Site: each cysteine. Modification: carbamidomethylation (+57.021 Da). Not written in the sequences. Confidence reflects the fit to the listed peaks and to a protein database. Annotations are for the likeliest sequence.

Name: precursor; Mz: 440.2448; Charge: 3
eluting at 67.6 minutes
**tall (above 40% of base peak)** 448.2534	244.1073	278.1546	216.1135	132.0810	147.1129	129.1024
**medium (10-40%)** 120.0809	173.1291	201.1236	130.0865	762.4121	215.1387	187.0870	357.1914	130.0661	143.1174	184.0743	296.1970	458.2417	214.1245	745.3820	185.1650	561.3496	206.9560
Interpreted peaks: 129.1024 y1-H2O, 130.0865 y1-NH3, 147.1129 y1, 173.1291 int(TV-CO), 201.1236 int(TV), 215.1387 int(LT), 216.1135 a2, 244.1073 b2, 278.1546 y2, 357.1914 b3, 448.2534 y4, 458.2417 b4, 561.3496 y5, 745.3820 y7-NH3, 762.4121 y7
Hits:
* GWLTVSNIGIMK (prob. 0.99)
Mods: none | Chemical formula: C60H99N15O16S | Matched intensity: 72% | Cleavages seen: 8 of 11 | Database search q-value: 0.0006

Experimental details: The study covers Homo sapiens and Mus musculus. Sample conditions: strain: C57BL/6; material: cerebellum; genotype: wild type; extract: whole tissue lysate (8 M urea); method: Orbitrap Exploris 480. For digestion, trypsin was used. Acquired with HCD fragmentation.